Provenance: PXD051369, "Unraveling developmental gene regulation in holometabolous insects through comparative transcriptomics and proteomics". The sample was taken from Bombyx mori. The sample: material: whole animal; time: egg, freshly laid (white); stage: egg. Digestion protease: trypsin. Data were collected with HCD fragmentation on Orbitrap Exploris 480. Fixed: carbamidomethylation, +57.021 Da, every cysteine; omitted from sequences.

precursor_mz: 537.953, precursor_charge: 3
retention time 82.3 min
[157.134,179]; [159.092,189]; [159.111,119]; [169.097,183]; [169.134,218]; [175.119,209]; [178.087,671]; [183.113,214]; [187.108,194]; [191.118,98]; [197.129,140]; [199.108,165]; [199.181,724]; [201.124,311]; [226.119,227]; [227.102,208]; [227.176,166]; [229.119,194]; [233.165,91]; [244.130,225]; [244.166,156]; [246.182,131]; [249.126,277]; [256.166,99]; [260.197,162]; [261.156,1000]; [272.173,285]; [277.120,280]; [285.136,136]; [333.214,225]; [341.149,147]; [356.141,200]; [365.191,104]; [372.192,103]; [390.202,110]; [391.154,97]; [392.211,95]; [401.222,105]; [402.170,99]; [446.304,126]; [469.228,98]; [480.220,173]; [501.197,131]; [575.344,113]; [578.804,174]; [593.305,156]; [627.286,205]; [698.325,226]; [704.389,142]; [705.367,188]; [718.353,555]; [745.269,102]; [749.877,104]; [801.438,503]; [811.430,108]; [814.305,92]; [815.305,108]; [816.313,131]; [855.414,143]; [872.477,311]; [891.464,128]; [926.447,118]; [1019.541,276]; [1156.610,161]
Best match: LDVQHFAPEEISVK
Certainty: 0.99
Elemental formula: C73H114N18O23; Share of listed intensity explained: 27%; Measured neutral mass: 1610.837 Da
Fragment annotation: 201.124 [a2]; 229.119 [b2]; 246.182 [y2]; 333.214 [y3]; 365.191 [int VQH]; 392.211 [y7-H2O++]; 401.222 [y7++]; 446.304 [y4]; 469.228 [int PEEI]; 480.220 [int DVQH]; 575.344 [y5]; 578.804 [y10++]; 593.305 [b5]; 704.389 [y6]; 749.877 [y13++]; 801.438 [y7]; 872.477 [y8]; 1019.541 [y9]; 1156.610 [y10]